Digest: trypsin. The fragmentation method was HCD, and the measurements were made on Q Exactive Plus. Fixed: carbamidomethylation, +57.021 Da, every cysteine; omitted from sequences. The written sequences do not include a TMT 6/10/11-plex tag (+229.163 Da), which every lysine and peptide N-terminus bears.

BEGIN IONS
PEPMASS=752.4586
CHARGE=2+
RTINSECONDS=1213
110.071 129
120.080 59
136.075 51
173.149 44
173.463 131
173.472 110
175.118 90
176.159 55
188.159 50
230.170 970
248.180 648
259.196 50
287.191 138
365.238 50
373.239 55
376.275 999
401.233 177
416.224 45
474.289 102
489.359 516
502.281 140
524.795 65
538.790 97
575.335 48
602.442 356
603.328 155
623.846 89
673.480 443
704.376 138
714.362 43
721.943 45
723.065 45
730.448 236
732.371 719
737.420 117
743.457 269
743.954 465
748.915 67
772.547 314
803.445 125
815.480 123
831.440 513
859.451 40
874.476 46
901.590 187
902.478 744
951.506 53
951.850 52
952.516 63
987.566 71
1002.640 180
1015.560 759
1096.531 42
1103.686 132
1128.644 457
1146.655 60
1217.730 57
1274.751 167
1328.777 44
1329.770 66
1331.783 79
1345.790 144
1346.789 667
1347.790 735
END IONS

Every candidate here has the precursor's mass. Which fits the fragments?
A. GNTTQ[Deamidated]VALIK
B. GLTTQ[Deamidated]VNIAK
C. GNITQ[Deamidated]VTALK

A fits best. Number of matched b and y ions: 18 for A, 4 for B and 8 for C.

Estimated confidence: secure
Fragment annotation:
376.275 y1+
489.359 y2+
602.442 y3+
673.480 y4+
772.547 y5+
901.590 y6+
1002.640 y7+
1103.686 y8+
1217.730 y9+
287.191 b1+
401.233 b2+
502.281 b3+
603.328 b4+
732.371 b5+
831.440 b6+
902.478 b7+
1015.560 b8+
1128.644 b9+
714.362 b5-H2O+
259.196 a1+
373.239 a2+
474.289 a3+
575.335 a4+
704.376 a5+
803.445 a6+
874.476 a7+
987.566 a8+
743.457 p-H2O++
230.170 intact tag
743.954 p-H2O++ 13C